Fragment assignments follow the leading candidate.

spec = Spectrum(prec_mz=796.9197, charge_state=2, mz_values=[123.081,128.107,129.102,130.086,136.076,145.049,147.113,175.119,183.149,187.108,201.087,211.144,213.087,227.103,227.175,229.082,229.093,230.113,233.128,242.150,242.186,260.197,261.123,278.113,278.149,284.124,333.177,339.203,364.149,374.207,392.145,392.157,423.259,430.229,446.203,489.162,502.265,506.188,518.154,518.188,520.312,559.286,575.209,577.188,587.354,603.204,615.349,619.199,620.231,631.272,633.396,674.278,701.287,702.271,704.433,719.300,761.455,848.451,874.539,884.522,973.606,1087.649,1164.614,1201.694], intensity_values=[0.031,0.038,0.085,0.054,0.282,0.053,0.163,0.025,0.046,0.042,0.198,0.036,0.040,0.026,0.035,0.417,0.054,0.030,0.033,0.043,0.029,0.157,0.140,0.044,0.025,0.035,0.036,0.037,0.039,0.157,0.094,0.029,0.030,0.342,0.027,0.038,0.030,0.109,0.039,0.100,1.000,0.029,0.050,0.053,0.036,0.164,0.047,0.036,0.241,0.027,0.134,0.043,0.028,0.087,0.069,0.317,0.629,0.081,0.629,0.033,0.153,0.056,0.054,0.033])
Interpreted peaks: y(1) at 147.11; y(2) at 260.20; y(3) at 423.26; y(4) at 520.31; y(5) at 633.40; y(6) at 704.43; y(7) at 761.46; y(8) at 874.54; y(9) at 973.61; y(10) at 1087.65; y(11) at 1201.69; b(2) at 229.08; b(3) at 392.15; b(4) at 506.19; b(5) at 620.23; b(6) at 719.30; y(1)-H2O at 129.10; y(1)-NH3 at 130.09; y(2)-H2O at 242.19; b(4)-NH3 at 489.16; b(5)-NH3 at 603.20; b(6)-H2O at 701.29; b(6)-NH3 at 702.27; a(2) at 201.09; a(3) at 364.15; int(LP-CO) at 183.15; int(LP) at 211.14; int(NN) at 229.09; int(PY-CO) at 233.13; int(IGA) at 242.15; int(PY) at 261.12; int(YN) at 278.11; int(GALP) at 339.20; int(LPY) at 374.21; int(YNN) at 392.16; Imm-Y at 136.08
Candidate peptides:
- (+26.02)-SDYNNVIGALPYLK | 75%
- anything else | 25%
Measured neutral mass: 1591.825 Da

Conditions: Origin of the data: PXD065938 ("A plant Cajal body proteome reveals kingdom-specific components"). The analysed material came from Nicotiana benthamiana. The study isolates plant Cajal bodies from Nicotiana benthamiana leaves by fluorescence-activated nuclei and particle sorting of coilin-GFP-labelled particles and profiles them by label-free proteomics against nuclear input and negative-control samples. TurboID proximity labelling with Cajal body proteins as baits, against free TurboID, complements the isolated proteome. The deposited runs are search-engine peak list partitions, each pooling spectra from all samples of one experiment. Conditions of this sample: material: leaf; extract: streptavidin-enriched biotinylated proteins; treatment: biotin labelling; method: Q Exactive HF, top7; pooled peak list. Digestion enzyme: trypsin. Multiply charged fragments may be listed at their singly charged m/z, since the data were charge-deconvoluted.